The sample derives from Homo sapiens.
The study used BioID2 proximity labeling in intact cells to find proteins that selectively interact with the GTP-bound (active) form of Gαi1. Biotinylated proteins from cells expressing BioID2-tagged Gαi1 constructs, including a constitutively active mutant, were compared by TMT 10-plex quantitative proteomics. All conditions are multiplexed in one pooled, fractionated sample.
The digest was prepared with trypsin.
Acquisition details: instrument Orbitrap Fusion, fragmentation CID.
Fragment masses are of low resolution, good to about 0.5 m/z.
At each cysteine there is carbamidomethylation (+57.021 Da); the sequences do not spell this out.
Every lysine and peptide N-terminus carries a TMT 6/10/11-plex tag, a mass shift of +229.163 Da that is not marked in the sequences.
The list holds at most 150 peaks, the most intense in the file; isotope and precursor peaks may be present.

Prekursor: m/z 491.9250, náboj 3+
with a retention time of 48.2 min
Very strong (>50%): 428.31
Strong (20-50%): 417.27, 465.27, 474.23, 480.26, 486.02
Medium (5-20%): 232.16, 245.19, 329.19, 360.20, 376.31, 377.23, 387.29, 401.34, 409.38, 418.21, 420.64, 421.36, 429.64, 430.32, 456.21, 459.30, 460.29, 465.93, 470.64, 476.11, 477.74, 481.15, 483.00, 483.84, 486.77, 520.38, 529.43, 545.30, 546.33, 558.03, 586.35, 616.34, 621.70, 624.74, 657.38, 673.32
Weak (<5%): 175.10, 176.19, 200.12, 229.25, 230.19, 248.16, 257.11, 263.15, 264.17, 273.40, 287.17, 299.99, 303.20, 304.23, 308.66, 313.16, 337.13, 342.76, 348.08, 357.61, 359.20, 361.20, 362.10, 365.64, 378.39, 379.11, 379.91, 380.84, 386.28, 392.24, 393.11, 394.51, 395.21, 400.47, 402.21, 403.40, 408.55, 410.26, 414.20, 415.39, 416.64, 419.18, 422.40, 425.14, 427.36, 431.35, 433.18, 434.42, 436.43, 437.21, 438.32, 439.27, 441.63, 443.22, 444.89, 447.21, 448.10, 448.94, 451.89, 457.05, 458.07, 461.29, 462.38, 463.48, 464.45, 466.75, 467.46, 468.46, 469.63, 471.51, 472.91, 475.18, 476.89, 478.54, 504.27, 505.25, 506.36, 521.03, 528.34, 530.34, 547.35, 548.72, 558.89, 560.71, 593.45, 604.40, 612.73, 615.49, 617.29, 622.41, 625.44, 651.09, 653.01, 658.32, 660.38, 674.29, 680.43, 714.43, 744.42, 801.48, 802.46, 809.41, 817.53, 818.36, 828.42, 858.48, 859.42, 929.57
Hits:
1) AEVQGSGAQGGAGR (confident)
Calculated mass: 1472.7535 Da
Precursor error: -0.2 ppm
Matched intensity: 32%
Bonds covered: 11 of 13
Protein's organism: Homo sapiens
Neutral mass: 1472.753 Da
Order not fixed by the main ion series: A1-E2, V3-Q4
What each peak is: 486.02 precursor-H2O(3+); 465.27 b8(2+); 417.27 y5; 545.30 y6; 558.03 b10(2+); 420.64 b7-H2O(2+); 529.43 b9(2+) or b3; 429.64 b7(2+); 409.38 y10(2+); 360.20 y4; 657.38 b4; 673.32 y8; 430.32 b2; 546.33 y6 iso1; 418.21 y5 iso1; 232.16 y2; 616.34 y7; 801.48 b6; 303.20 y3; 714.43 b5; 858.48 b7; 431.35 b2 iso1; 175.10 y1; 674.29 y8 iso1; 617.29 y7 iso1; 802.46 b6 iso1; 658.32 b4 iso1; 361.20 y4 iso1; 859.42 b7 iso1